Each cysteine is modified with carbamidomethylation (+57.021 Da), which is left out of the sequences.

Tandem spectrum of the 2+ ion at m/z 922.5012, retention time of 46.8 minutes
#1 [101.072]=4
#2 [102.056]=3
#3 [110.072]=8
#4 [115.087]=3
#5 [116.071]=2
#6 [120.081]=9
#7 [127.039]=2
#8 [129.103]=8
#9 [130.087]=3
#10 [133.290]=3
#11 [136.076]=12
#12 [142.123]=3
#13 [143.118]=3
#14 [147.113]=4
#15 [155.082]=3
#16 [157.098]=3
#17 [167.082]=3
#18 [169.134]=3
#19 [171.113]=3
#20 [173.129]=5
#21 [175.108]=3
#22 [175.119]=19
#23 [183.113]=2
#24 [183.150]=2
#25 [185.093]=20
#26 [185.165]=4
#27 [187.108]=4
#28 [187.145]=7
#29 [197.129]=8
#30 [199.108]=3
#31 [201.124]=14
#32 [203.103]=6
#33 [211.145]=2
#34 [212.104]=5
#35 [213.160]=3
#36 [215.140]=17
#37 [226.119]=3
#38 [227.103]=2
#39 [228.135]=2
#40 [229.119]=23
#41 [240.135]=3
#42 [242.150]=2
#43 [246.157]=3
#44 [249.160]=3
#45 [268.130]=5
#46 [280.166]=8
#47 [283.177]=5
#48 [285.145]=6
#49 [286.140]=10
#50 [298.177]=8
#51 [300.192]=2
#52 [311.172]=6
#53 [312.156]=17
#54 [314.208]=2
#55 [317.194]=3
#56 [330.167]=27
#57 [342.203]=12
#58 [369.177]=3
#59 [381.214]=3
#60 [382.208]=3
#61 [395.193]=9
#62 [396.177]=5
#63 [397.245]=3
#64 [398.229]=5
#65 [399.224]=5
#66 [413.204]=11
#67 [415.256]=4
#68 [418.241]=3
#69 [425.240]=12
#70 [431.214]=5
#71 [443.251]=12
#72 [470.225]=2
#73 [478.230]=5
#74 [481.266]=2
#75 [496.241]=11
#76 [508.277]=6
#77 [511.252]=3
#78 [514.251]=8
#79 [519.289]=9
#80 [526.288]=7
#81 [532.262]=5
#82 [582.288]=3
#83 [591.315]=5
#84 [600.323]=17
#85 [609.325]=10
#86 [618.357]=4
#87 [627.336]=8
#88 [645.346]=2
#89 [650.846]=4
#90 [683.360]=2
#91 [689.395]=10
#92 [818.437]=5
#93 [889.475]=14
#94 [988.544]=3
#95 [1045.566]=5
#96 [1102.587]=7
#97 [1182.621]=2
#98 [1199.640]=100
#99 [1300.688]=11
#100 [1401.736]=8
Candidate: LDLTTTPGGVAEAVTTAAR
Match confidence: almost certain
Chemical formula: C78H134N22O29; Precursor mass error: +10.4 ppm; Backbone bonds with an ion: 17 of 18; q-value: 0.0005; Measured neutral mass: 1842.988 Da; Residues whose order the peaks leave open: L1-D2
Labelled peaks: 1199.640 = y13; 330.167 = internal-DLT; 229.119 = b2; 185.093 = internal-TT-18; 175.119 = y1; 312.156 = internal-DLT-18; 215.140 = internal-LT; 600.323 = y13^2; 201.124 = a2; 889.475 = y9; 443.251 = b4; 342.203 = b3; 425.240 = b4-18; 1300.688 = y14; 689.395 = y7; 519.289 = y5; 627.336 = b6-18; 197.129 = internal-LT-18; 1401.736 = y15; 129.103 = internal-GV-28; 1102.587 = y12; 187.145 = internal-LT-28; 526.288 = b5-18; 311.172 = internal-PGGV; 203.103 = internal-TT; 431.214 = internal-DLTT; 591.315 = y13-18^2; 818.437 = y8; 212.104 = internal-PGG; 1045.566 = y11; 618.357 = y6; 650.846 = y14^2; 415.256 = a4; 246.157 = y2; 317.194 = y3; 418.241 = y4; 171.113 = internal-VA; 155.082 = internal-PG; 988.544 = y10; 102.056 = Imm-E; 175.108 = internal-TT-28; 157.098 = internal-GV; 511.252 = internal-PGGVAE; 143.118 = internal-VA-28; 382.208 = internal-PGGVA; 199.108 = internal-TP; 314.208 = a3; 1182.621 = y13-17; 228.135 = internal-GVA; 645.346 = b6

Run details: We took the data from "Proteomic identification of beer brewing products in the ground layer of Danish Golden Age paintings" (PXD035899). Recorded for this sample: material: painting ground layer (canvas). Proteins were digested with trypsin. Acquisition: HCD on Q Exactive HF.